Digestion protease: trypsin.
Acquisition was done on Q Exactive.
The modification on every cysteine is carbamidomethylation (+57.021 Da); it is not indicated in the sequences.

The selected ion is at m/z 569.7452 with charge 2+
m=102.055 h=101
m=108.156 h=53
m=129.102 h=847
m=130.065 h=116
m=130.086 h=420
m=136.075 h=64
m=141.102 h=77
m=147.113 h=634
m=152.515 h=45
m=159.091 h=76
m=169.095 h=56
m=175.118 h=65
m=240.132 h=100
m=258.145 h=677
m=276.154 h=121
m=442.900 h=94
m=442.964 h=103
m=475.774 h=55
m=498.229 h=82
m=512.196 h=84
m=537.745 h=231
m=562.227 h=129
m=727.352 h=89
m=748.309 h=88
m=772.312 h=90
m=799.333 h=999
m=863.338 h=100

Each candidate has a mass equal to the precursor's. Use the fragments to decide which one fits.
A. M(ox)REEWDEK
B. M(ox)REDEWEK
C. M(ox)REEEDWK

It's A: M(ox)REEWDEK.

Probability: 99%
Peak annotations:
mz,ion
102.055,immonium E
129.102,y1-18
130.086,y1-17
147.113,y1
159.091,immonium W
258.145,y2-18
276.154,y2
498.229,b4-64
537.745,prec-64^2+
562.227,b4
748.309,b5
799.333,b6-64
863.338,b6